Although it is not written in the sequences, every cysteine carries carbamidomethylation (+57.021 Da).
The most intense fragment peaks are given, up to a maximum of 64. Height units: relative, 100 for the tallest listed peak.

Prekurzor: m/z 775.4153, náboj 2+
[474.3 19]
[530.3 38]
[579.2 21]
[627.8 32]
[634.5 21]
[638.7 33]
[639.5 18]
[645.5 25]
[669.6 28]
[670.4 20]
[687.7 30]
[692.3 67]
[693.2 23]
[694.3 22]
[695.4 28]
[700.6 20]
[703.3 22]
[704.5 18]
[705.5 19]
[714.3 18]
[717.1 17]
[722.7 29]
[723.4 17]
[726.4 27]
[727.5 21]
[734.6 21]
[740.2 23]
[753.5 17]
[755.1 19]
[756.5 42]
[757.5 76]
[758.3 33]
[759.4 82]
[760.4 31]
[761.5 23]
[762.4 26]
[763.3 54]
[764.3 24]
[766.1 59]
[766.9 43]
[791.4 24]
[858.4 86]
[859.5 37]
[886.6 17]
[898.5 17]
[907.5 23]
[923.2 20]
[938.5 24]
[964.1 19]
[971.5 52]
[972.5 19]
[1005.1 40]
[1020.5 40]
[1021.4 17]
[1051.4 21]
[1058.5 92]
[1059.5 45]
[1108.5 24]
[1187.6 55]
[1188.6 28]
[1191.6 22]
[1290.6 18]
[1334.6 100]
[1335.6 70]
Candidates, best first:
  SKFESLVNDLIER | 0.99
PTMs: none | Error: +0.8 ppm | Share of listed intensity explained: 49% | Cleavages seen: 8 of 12 | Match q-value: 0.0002 | Stretches of unproven order: S1-K2, L10-R13
Assignments: y11 = 1334.6; y9 = 1058.5; y7 = 858.4; y6 = 759.4; y11 isotope = 1335.6; b6 = 692.3; precursor-H2O 2+ = 766.1; y10 = 1187.6; y8 = 971.5; y9 isotope = 1059.5; b9 = 1020.5; y4 = 530.3; y7 isotope = 859.5; y6 isotope = 760.4; y10 isotope = 1188.6; y5 = 645.5; b7 = 791.4; b6 isotope = 693.2; b5 = 579.2; b4-H2O = 474.3; y8 isotope = 972.5; b9 isotope = 1021.4

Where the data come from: The sample material stems from Ceratopteris richardii. The sample: run type: fraction series; material: frond extract; extract: native extract, size exclusion chromatography. Digestion protease: trypsin. These spectra were measured on Orbitrap Fusion. Fragment masses are of low resolution, good to about 0.5 m/z.